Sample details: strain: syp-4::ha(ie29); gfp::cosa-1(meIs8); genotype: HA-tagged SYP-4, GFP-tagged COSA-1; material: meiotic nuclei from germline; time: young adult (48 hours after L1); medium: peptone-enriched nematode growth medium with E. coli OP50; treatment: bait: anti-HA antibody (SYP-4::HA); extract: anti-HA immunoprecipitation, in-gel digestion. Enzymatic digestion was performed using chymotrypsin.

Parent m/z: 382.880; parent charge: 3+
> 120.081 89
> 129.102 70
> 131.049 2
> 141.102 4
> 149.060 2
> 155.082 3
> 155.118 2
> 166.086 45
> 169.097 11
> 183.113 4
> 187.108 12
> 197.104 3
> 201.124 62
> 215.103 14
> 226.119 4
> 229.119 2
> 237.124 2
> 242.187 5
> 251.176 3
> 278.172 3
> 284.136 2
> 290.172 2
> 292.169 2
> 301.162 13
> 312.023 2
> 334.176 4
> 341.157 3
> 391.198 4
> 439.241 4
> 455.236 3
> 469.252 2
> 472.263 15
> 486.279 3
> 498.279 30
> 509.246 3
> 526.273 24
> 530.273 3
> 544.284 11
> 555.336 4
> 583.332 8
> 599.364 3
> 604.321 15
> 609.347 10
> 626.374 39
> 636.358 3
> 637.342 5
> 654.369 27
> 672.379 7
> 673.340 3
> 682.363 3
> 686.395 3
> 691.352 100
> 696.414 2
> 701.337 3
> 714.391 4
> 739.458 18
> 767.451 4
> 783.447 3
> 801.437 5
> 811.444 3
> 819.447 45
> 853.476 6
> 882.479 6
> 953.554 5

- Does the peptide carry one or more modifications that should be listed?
  No, none to report.

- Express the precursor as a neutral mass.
  (m/z − 1.00728) × 3 = 1145.618 Da.

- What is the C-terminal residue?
  Residue: phenylalanine (F).

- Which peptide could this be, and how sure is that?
  1) VDIKSGRGPAF (99%)

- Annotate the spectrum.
  y1 +F: 166.09
y2 +A: 237.12
y3 +P: 334.18
y4 +G: 391.20
y6 +GR: 604.32
y7 +S: 691.35
y8 +K: 819.45
b2 +VD: 215.10
y5-NH3: 530.27
y7-H2O: 673.34
y8-H2O: 801.44
a2: 187.11
int PA-CO: 141.10
int GP: 155.08
int PA: 169.10
int DI-CO: 201.12
int GPA: 226.12
int DI: 229.12
int IK: 242.19
int SGR: 301.16
immonium F: 120.08

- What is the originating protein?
  Probable splicing factor, arginine/serine-rich 3 (rsp-3, Q9NEW6), residues 38 to 48.

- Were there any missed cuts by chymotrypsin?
  No, none.